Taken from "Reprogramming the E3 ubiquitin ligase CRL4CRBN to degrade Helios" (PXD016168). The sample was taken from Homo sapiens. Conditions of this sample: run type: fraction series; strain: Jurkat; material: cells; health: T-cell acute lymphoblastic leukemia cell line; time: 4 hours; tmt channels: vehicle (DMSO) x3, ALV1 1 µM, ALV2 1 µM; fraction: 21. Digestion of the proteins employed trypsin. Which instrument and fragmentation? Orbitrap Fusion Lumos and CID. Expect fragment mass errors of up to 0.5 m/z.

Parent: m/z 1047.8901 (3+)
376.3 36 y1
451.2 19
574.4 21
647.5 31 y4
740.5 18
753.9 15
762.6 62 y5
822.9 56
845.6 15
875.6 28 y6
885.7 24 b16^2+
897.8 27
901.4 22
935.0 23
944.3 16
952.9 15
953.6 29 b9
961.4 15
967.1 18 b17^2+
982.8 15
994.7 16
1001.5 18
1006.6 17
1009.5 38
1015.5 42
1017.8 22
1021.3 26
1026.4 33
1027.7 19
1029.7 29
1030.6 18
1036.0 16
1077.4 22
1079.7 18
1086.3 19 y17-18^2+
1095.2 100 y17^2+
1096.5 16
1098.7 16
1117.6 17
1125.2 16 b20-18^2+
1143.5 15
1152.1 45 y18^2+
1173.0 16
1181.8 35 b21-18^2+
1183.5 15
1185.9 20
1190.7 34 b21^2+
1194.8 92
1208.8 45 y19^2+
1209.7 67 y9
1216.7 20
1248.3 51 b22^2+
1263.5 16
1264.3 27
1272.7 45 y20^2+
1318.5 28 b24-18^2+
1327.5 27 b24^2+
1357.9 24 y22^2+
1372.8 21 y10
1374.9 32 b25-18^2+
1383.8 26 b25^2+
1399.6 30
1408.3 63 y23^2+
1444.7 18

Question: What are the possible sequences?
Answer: NLVTGIQLNPNNHLQLYSC[Carbamidomethyl]SLDGTIK[TMT6plex], 0.99

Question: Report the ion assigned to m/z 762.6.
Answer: The ion y5 gives the peak at m/z 762.6; it corresponds to the last 5 residues (DGTIK), charge 1+.

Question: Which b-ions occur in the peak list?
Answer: b9, b16, b17, b21, b22, b24 and b25.

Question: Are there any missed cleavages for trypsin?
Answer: None.

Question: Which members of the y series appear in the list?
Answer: y1, y4, y5, y6, y9, y10, y17, y18, y19, y20, y22 and y23.